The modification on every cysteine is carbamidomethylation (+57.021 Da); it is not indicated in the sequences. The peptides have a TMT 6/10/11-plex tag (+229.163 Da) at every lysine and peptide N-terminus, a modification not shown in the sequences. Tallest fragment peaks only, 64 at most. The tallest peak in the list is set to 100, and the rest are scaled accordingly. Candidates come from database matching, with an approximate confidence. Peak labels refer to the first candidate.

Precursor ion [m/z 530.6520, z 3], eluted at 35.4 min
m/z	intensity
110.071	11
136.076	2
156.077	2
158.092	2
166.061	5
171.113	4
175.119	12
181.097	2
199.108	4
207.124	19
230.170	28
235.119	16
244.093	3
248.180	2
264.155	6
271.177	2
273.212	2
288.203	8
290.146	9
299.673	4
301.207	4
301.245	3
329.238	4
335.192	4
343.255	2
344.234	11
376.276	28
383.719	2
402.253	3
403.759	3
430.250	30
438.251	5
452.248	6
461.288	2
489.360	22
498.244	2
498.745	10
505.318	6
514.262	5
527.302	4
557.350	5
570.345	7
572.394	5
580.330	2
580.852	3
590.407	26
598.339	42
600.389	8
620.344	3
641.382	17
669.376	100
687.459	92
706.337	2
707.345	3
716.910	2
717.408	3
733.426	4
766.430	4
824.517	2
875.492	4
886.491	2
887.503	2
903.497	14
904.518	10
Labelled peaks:
110.071  immonium H
171.113  internal PT-CO
181.097  internal PT-H2O
199.108  internal PT
207.124  internal PH-CO
230.170  whole tag
235.119  internal PH
273.212  a1
301.207  b1
344.234  y4++
376.276  y1
402.253  a2
403.759  y5-H2O++
430.250  b2
452.248  b7++
461.288  y6++
489.360  y2
527.302  b3
570.345  a4
572.394  y3-H2O
580.330  b4-H2O
580.852  y9++
590.407  y3
598.339  b4
641.382  a5
669.376  b5
687.459  y4
766.430  b6
824.517  y5
Putative peptide: AEPAAPHPTLK (confidence 99%)
PTMs: only the fixed ones
Calculated monoisotopic mass: 1588.9343 Da
Error: -0.1 ppm
Intensity explained: 76%
Backbone bonds with an ion: 10 of 10
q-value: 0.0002
Protein match: Transcriptional repressor p66 alpha (Gatad2a, Q8CHY6)
Protein positions: 486-496
Protein's organism: Mus musculus
Order not shown by the fragments: none

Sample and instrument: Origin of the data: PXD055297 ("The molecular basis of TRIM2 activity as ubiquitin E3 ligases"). The study's record names Homo sapiens and Mus musculus. The sample: method: TMT isobaric labelling, high pH reversed-phase fractionation, nanoLC-MS/MS DDA; fraction: fraction 10. The proteins were cleaved with trypsin. Fragmented using HCD.